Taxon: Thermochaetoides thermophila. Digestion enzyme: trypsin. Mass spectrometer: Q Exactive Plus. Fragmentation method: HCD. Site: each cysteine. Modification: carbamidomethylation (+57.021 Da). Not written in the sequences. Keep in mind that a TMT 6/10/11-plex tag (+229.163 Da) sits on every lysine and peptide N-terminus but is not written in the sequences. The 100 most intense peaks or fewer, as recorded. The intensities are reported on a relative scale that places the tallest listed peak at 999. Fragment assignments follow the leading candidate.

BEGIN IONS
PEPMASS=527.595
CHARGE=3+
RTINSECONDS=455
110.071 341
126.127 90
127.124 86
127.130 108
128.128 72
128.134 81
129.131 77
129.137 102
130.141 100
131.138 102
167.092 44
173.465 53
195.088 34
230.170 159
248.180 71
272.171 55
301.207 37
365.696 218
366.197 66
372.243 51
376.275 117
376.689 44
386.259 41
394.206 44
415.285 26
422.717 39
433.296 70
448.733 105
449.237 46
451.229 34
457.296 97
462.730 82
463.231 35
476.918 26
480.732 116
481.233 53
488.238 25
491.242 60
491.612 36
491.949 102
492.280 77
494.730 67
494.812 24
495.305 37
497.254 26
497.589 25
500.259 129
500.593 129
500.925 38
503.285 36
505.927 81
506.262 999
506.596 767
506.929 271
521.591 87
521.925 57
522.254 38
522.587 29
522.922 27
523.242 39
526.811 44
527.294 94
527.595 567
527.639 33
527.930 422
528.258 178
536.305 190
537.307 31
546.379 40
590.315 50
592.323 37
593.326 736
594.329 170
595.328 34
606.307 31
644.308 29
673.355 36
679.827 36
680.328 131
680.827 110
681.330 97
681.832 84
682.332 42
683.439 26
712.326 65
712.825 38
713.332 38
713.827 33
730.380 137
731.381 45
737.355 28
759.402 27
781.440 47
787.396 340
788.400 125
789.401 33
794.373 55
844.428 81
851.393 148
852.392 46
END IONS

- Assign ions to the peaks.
  y1 = 376.275; y2 = 536.305; y3 = 593.326; y4 = 730.380; y4²⁺ = 365.696; y5²⁺ = 394.206; y6 = 844.428; y6²⁺ = 422.717; b1 = 301.207; b2 = 372.243; b3 = 503.285; b4 = 590.315; b5 = 737.355; b6 = 794.373; b7 = 851.393; b8²⁺ = 494.730; b9²⁺ = 523.242; b5-CH4SO = 673.355; b7-CH4SO = 787.396; parent-CH4SO³⁺ = 506.262; parent-H2O³⁺ = 521.591; parent³⁺ = 527.595; internal GH-CO = 167.092; internal GH = 195.088; Imm-H = 110.071; cleaved tag = 230.170; tag reporter = 126.127; tag reporter = 127.124; tag reporter = 127.130; tag reporter = 128.128; tag reporter = 128.134; tag reporter = 129.131; tag reporter = 129.137; tag reporter = 130.141; tag reporter = 131.138; y4²⁺ isotope = 366.197; parent-CH4SO³⁺ isotope = 506.596; parent-CH4SO³⁺ 2nd isotope = 506.929; parent-H2O³⁺ isotope = 521.925; parent³⁺ isotope = 527.930; y2 isotope = 537.307; y3 isotope = 594.329; y3 2nd isotope = 595.328; y4 isotope = 731.381; b7-CH4SO isotope = 788.400; b7-CH4SO 2nd isotope = 789.401; b7 isotope = 852.392

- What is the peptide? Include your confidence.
  1. AAMSM[+15.9949]GGHGCK	90%
2. AAM[+15.9949]SMGGHGCK	10%

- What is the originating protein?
  Copper transport protein (CTHT_0071990, G0SFS9, Chaetomium thermophilum), residues 17 to 27.

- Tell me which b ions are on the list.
  b1, b2, b3, b4, b5, b6, b7, b8 and b9.

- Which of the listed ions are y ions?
  y1, y2, y3, y4, y5 and y6.